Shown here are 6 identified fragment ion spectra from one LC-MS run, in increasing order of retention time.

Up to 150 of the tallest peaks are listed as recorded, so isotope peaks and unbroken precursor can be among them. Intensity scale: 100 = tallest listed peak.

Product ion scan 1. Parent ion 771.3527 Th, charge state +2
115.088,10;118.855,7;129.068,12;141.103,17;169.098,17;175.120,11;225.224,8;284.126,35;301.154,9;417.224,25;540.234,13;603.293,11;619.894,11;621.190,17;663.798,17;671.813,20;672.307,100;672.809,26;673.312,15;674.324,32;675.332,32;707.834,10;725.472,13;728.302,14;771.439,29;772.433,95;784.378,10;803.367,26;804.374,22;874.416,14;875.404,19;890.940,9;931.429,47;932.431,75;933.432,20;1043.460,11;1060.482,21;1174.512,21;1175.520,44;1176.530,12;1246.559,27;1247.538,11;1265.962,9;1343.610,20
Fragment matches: y_1 175.120, y_3 417.224, y_5 603.293, y_6 674.324, y_7 803.367, y_8 874.416, y_9 931.429, y_11 1174.512, y_13^2 671.813, b_2 129.068, internal PAD 284.126, y_7 iso1 804.374
Plausible peptides:
1. AGAPADQGAEAADNQR - almost certain, 99%

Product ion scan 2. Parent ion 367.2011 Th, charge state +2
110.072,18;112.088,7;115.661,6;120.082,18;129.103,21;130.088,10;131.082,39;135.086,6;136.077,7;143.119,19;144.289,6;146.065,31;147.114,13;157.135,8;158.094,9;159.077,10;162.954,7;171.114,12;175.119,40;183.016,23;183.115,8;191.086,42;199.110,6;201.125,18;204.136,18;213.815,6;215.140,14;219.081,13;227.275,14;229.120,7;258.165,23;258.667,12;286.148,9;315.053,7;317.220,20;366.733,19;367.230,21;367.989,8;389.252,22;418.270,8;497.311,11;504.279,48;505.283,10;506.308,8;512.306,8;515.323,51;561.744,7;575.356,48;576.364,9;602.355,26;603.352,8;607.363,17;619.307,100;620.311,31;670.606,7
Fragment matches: y_1 147.114, y_2 204.136, y_3 317.220, y_4 418.270, y_5 515.323, y_5^2 258.165, y_6 602.355, b_2 219.081, y_1-H2O 129.103, y_1-NH3 130.088, y_4-NH3^2 201.125, y_5-H2O 497.311, a_2 191.086, y_5^2 iso1 258.667
Plausible peptides:
1. MSPTIGK - almost certain, 99%

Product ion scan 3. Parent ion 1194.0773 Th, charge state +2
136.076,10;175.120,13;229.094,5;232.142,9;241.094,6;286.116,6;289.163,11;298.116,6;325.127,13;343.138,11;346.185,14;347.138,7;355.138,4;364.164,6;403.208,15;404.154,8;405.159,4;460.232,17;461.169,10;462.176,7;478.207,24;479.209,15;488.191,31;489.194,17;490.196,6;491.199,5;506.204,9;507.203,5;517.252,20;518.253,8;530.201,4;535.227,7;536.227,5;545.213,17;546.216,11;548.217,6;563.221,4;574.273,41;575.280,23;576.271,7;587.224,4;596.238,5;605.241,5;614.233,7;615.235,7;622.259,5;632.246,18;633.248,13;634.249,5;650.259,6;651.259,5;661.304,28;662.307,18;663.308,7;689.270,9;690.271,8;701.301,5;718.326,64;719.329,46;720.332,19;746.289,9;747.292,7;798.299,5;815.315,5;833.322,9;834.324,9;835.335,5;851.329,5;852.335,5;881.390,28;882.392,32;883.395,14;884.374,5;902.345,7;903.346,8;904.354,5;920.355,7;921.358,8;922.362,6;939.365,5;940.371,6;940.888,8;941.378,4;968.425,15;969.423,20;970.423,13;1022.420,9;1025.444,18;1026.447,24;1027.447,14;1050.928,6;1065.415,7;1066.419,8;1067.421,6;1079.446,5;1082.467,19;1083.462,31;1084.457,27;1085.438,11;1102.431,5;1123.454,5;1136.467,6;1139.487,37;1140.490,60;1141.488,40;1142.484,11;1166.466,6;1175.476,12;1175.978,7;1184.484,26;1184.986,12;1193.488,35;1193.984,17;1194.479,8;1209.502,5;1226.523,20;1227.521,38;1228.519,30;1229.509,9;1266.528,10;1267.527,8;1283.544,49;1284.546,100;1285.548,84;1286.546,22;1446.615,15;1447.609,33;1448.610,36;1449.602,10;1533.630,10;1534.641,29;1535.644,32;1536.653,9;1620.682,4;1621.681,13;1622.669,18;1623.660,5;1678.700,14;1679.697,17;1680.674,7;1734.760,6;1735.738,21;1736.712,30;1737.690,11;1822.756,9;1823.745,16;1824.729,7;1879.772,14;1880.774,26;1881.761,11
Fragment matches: y_1 175.120, y_2 232.142, b_4 545.213, b_5 632.246, b_7 882.392, b_8 969.423, b_9 1026.447, b_10 1083.462, b_5-H2O 614.233, imm Y 136.076, b_4 iso1 546.216, b_5 iso1 633.248, b_5 iso2 634.249, b_7 iso1 883.395, b_8 iso1 970.423, b_9 iso1 1027.447, b_10 iso1 1084.457
Plausible peptides:
1. MSYYSHLSGGLGC(+57.02)GLAVAVTMGR - highly likely, 90%

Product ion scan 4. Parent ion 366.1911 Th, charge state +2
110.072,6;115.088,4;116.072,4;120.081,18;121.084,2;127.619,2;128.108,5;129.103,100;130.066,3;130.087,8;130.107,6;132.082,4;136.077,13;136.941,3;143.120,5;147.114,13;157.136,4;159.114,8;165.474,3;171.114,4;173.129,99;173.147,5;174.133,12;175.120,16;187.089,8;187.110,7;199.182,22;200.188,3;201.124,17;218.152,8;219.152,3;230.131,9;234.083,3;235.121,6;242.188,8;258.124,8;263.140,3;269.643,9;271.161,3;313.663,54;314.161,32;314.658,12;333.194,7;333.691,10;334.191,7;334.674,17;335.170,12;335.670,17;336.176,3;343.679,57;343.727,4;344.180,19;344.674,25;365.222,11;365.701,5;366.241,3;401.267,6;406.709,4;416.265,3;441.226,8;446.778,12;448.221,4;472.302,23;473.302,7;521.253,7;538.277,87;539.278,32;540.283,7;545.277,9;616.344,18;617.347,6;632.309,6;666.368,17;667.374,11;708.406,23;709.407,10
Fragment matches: y_1 175.120, y_3 333.194, y_4 448.221, y_5 545.277, y_6 632.309, b_2 187.110, a_2 159.114
Plausible peptides:
1. VSPDGTR - highly likely, 90%

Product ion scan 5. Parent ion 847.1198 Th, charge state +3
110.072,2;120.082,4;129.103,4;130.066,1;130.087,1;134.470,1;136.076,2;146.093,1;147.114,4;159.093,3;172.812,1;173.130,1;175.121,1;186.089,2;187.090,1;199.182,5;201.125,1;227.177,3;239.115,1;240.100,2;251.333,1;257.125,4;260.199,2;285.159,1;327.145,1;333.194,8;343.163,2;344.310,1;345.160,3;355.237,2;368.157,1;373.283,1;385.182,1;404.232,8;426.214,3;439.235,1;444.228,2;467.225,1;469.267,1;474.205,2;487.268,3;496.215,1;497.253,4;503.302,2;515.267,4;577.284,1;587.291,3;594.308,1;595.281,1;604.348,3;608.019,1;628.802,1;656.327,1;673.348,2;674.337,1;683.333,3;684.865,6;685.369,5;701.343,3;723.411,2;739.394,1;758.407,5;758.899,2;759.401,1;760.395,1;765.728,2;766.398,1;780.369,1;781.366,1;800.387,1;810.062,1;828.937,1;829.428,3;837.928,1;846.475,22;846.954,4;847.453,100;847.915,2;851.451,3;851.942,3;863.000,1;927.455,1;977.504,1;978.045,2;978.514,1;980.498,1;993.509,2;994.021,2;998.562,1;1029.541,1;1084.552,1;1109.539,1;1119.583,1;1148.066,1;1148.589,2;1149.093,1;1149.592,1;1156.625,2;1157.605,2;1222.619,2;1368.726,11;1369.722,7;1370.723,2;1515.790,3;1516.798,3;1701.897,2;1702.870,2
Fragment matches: y_1 147.114, y_2 260.199, y_6 723.411, y_8 998.562, y_10 1156.625, y_12 1368.726, y_12^2 684.865, y_13 1515.790, y_13^2 758.407, y_14 1701.897, y_14^2 851.451, y_17^2 993.509, b_2 227.177, b_3 355.237, y_1-H2O 129.103, y_1-NH3 130.087, y_19-NH3^2 1084.552, y_20-H2O^2 1148.066, y_20-NH3^2 1148.589, a_2 199.182, internal QAG 257.125, internal GQV 285.159, imm F 120.082, imm Y 136.076, imm W 159.093, y_12^2 iso1 685.369, y_20-NH3^2 iso1 1149.093, y_20-NH3^2 iso2 1149.592, y_12 iso1 1369.722, y_12 iso2 1370.723, y_13 iso1 1516.798
Plausible peptides:
1. IIQQAGQVWFPDSAFKTYQAIK - almost certain, 99%

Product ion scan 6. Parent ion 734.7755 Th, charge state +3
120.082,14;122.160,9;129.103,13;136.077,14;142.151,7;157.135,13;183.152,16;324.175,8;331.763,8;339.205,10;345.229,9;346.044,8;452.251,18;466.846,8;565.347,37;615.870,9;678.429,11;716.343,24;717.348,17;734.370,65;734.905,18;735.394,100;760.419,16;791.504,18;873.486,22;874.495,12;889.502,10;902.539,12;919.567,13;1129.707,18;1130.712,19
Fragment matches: y_4 452.251, y_6 678.429, y_7 791.504, y_8 919.567, y_10 1129.707, y_10^2 565.347, y_11^2 615.870, b_9 873.486, y_1-H2O 129.103, y_8-NH3 902.539, a_2 157.135, internal PLQ 339.205, imm F 120.082, b_9 iso1 874.495, y_10 iso1 1130.712
Plausible peptides:
1. AISAKGMTLVTPLQLLLFASK - highly likely, 90%

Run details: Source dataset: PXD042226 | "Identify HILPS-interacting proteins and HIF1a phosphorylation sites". Sample organism: Homo sapiens. The sample: material: RNA pull-down eluate; treatment: bait: biotinylated sense HILPS RNA. Digest: trypsin. Note that the data were acquired on Q Exactive with HCD fragmentation.